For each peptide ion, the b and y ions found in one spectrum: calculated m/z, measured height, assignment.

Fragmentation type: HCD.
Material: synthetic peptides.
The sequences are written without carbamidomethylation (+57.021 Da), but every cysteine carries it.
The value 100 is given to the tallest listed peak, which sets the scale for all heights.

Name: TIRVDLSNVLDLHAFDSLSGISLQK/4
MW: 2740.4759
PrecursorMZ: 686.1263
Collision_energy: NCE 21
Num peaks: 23
147.1128 12 y1+
294.6894 5 y5++
366.7162 43 y7++
423.2582 8 y8++
450.2509 18 b8++
475.2875 32 y4+
499.7851 24 b9++
588.3715 14 y5+
632.9987 13 b17+++
633.3405 19 y12++
645.3930 56 y6+
699.7040 24 b19+++
718.7112 9 b20+++
732.4250 100 y7+
785.4166 12 b22+++
815.9254 16 y15++
872.4674 45 y16++
899.4945 19 b8+
905.4783 13 b16++
922.0016 11 y17++
948.9943 60 b17++
1005.5364 22 b18++
1077.5631 14 b20++

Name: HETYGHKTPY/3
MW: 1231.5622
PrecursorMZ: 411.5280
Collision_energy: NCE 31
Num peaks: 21
182.0812 20 y1+
267.1088 87 b2+
279.1339 100 y2+
323.1714 27 y5++
351.6821 7 y6++
363.1537 13 b6++
368.1565 43 b3+
380.1816 10 y3+
427.2012 74 b7++
433.2138 3 y7++
477.7250 73 b8++
483.7376 1 y8++
508.2766 11 y4+
526.2514 6 b9++
531.2198 7 b4+
548.2589 2 y9++
588.2413 32 b5+
645.3355 5 y5+
702.3569 5 y6+
725.3002 14 b6+
853.3951 2 b7+

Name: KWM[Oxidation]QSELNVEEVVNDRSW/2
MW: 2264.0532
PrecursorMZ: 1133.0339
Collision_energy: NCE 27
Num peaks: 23
315.1815 1 b2+
448.2303 4 y3+
462.2169 1 b3+
563.2573 1 y4+
590.2755 1 b4+
677.3002 5 y5+
677.3076 5 b5+
776.3686 5 y6+
806.3502 2 b6+
875.4370 4 y7+
919.4342 2 b7+
987.4729 1 b16++
1004.4796 4 y8+
1030.9889 2 b17++
1033.4772 1 b8+
1068.9863 4 y17++
1132.5455 33 b9+
1133.5222 100 y9+
1232.5906 2 y10+
1261.5881 1 b10+
1346.6335 2 y11+
1459.7175 1 y12+
1489.6991 1 b12+

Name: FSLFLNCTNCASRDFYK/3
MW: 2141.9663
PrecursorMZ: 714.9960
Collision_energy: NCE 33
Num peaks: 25
147.1128 46 y1+
235.1077 68 b2+
310.1761 41 y2+
348.1918 40 b3+
457.2445 26 y3+
495.2602 5 b4+
572.2715 8 y4+
580.7613 4 y9++
631.2852 12 y10++
711.3005 46 y11++
728.3726 8 y5+
768.3219 100 y12++
815.4046 23 y6+
824.8640 100 y13++
886.4418 21 y7+
898.3982 75 y14++
954.9402 29 y15++
998.4562 19 y16++
998.9377 25 b16++
1046.4724 25 y8+
1160.5153 30 y9+
1261.5630 29 y10+
1421.5936 18 y11+
1535.6366 16 y12+
1648.7206 4 y13+

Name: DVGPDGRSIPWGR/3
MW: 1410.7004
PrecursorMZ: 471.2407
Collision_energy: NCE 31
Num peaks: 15
175.1190 5 y1+
215.1026 7 b2+
232.1404 1 y2+
258.1399 5 y4++
272.1241 1 b3+
418.2197 1 y3+
464.7592 18 y8++
515.2725 9 y4+
522.2727 4 y9++
570.7991 10 y10++
590.7909 5 b11++
599.3098 100 y11++
648.8440 1 y12++
715.3886 2 y6+
897.4424 1 b9+

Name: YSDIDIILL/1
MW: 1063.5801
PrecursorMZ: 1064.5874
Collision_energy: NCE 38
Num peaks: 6
245.1860 4 y2+
251.1026 37 b2+
366.1296 100 b3+
479.2137 25 b4+
594.2406 55 b5+
707.3246 8 b6+

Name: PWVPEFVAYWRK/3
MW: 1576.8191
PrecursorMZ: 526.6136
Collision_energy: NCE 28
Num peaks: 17
147.1128 18 y1+
284.1393 38 b2+
326.6819 15 y4++
362.2005 21 y5++
383.2078 18 b3+
411.7347 9 y6++
485.2689 10 y7++
489.2932 23 y3+
598.3166 100 y9++
609.3031 26 b5+
647.8508 63 y10++
652.3566 39 y4+
723.3937 74 y5+
740.8904 10 y11++
756.3715 48 b6+
822.4621 16 y6+
855.4399 10 b7+

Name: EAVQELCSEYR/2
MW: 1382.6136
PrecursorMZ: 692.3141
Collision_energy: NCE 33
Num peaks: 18
175.1190 14 y1+
201.0870 67 b2+
300.1554 11 b3+
338.1823 32 y2+
357.6474 3 y5++
414.1895 3 y6++
428.2140 5 b4+
467.2249 9 y3+
542.7401 2 y8++
554.2569 35 y4+
557.2566 5 b5+
670.3406 1 b6+
714.2875 80 y5+
827.3716 84 y6+
956.4142 100 y7+
1084.4728 81 y8+
1183.5413 15 y9+
1254.5784 1 y10+

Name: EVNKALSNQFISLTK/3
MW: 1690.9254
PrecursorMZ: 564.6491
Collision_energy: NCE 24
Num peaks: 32
147.1128 13 y1+
229.1183 13 b2+
248.1605 16 y2+
281.1840 6 y5++
328.1923 1 b6++
343.1612 2 b3+
354.7182 6 y6++
361.2445 9 y3+
418.7475 6 y7++
448.2766 64 y4+
471.2562 2 b4+
475.7689 8 y8++
492.7591 11 b9++
519.2849 7 y9++
542.2933 5 b5+
561.3607 100 y5+
566.2933 5 b10++
575.8270 2 y10++
655.3774 6 b6+
666.3513 1 b12++
675.3930 5 y12++
708.4291 78 y6+
732.4145 28 y13++
742.4094 4 b7+
773.4172 2 b14++
781.9487 1 y14++
836.4876 14 y7+
856.4523 4 b8+
950.5306 7 y8+
984.5109 4 b9+
1037.5626 4 y9+
1131.5793 1 b10+

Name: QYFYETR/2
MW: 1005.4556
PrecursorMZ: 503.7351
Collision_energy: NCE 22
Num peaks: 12
175.1190 6 y1+
276.1666 47 y2+
284.6399 6 y4++
292.1292 18 b2+
358.1741 55 y5++
405.2092 70 y3+
439.1976 6 b3+
439.7058 3 y6++
568.2725 100 y4+
715.3409 86 y5+
731.3035 1 b5+
878.4043 9 y6+